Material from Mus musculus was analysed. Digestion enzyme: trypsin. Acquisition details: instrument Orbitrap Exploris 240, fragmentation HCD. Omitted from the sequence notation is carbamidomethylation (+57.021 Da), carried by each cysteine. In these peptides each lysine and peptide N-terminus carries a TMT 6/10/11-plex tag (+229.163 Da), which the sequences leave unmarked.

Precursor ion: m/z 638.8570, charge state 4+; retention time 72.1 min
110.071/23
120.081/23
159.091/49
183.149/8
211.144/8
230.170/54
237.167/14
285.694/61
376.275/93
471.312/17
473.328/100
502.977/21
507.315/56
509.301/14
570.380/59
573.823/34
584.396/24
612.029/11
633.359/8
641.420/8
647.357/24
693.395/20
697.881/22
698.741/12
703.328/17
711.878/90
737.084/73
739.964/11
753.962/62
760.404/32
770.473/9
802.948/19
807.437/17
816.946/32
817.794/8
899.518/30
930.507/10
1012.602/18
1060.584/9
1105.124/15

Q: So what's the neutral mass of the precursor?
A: Taking the proton mass 1.00728 off the m/z and then multiplying by 4 gives 2551.399 Da.

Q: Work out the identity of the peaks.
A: 376.275 [y(1)], 507.315 [y(2)], 693.395 [y(3)], 807.437 [y(4)], 509.301 [b(5)(2+)], 573.823 [b(6)(2+)], 647.357 [b(7)(2+)], 711.878 [b(8)(2+)], 760.404 [b(9)(2+)], 816.946 [b(10)(2+)], 930.507 [b(12)(2+)], 183.149 [internal PL-CO], 211.144 [internal PL], 120.081 [immonium F], 159.091 [immonium W], 230.170 [intact tag]

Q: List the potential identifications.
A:
* EATEKEFEPLLNWMK (confidence 99%)
Likely also present: AAVLWELHKPFTIEDIEVAPPK, 5+, precursor 638.98. Ions: 471.312 [b(3)], 473.328 [y(2)], 570.380 [y(3)], 584.396 [b(4)], 641.420 [y(4)], 770.473 [b(5)], 899.518 [b(6)], 1012.602 [b(7)]